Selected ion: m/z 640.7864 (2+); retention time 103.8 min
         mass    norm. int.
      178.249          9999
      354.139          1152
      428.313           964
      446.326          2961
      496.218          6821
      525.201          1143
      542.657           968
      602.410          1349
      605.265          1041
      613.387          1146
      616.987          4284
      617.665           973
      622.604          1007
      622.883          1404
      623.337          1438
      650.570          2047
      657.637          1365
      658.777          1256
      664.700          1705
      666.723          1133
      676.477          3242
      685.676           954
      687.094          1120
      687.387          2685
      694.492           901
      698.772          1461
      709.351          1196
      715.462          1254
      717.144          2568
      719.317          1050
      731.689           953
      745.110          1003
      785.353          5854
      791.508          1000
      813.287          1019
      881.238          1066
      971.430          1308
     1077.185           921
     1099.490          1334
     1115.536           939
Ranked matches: {"TYMEFLWQY": "confident, 99%"}
Mods: none
Chemical formula: C63H81N11O16S
Precursor error: -0.1 ppm
Matched intensity: 22%
Backbone bonds with an ion: 4 of 8
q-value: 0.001
Protein match: Kinetochore protein Nuf2 (NUF2, Q9BZD4)
Protein's organism: Homo sapiens
Order not shown by the fragments: T1-E4, F5-L6
Fragment matches: y3 (496.22), b4 (525.20), b6 (785.35), b7 (971.43), b8 (1099.49)

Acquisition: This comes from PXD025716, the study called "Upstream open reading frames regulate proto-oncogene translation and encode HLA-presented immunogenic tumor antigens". The sample derives from Homo sapiens. Conditions of this sample: material: CD34-enriched hematopoietic progenitor cells from mobilized blood; clinical group: benign (no hematological malignancy); extract: HLA class I peptides (W6/32 immunoaffinity); method: nano-LC-MS/MS, Orbitrap Fusion Lumos, CID, positive. Note that the peptides were measured with no protease digestion. Fragmentation method: CID.